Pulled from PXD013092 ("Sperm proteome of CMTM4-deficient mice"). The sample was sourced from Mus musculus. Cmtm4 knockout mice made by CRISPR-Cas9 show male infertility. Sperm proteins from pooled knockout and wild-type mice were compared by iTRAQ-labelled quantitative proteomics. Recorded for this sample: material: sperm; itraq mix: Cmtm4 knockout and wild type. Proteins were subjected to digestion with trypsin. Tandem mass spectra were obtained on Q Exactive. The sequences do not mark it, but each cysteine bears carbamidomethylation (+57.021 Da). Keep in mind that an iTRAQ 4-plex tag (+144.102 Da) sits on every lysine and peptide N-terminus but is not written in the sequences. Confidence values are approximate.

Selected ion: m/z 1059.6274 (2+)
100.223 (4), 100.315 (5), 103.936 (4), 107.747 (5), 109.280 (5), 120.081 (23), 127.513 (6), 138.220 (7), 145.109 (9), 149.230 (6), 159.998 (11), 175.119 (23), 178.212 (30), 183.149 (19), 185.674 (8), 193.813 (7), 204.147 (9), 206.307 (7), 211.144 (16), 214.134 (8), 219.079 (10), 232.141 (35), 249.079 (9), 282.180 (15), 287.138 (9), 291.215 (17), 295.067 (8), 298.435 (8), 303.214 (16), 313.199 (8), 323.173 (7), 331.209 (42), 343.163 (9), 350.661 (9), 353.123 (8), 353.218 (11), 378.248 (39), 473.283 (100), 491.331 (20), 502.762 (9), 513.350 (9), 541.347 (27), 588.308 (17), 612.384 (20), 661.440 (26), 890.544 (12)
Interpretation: SVPLAATSMLITQGLISK (confidence 0.99)
Formula: C89[13C]6H168N22[15N]2O27S
Calculated mass: 2117.2373 Da
Share of listed intensity explained: 44%
Backbone bonds with an ion: 9 of 17
Neutral mass: 2117.240 Da
Stretches of unproven order: P3-L4, A6-I11, T12-Q13, G14-L15
Annotation:
y1	291.215
y2	378.248
y3	491.331
y5	661.440
y7	890.544
b1	232.141
b2	331.209
b4	541.347
b5	612.384
b2-H2O	313.199
a1	204.147
a2	303.214
a4	513.350
internal PLA	282.180
internal PLAA	353.218
whole tag	145.109